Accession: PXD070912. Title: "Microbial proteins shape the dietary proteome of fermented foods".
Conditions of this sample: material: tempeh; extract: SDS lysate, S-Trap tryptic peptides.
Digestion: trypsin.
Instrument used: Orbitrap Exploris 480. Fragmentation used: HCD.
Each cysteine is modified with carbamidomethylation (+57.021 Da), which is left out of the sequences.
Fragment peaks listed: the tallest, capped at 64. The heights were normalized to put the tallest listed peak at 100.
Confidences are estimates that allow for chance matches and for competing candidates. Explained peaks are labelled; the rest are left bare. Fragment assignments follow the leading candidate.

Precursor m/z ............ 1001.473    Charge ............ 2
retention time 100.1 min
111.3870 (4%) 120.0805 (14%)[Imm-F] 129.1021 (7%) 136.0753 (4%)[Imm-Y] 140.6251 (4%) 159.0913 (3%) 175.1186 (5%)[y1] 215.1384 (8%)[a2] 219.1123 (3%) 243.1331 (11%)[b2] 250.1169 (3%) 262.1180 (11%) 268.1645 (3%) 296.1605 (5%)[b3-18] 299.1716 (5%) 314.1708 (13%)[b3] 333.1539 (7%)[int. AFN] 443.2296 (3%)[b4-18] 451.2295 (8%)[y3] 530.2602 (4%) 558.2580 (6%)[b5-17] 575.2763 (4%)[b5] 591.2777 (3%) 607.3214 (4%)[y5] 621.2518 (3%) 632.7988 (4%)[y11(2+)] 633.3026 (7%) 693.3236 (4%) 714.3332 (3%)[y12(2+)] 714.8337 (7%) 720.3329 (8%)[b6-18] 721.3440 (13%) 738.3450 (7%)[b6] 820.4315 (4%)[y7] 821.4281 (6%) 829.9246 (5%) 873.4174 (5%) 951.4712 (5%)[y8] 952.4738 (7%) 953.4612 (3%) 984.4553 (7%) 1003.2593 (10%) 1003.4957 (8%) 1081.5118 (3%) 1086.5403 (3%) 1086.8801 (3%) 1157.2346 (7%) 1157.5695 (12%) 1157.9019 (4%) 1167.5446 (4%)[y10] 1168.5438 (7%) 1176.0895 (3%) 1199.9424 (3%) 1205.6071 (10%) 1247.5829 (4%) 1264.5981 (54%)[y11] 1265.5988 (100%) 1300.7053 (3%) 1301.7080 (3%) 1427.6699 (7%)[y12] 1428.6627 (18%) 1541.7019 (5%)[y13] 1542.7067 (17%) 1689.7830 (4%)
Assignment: ELAFNYPSEMVNGVFER (confidence 0.99)
PTMs: none; Calculated mass: 2000.9302 Da; Intensity explained: 36%; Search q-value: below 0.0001; Observed mass: 2000.931 Da; Residues the ladder does not order: E1-L2, S8-E9, V11-N12, G13-V14, F15-E16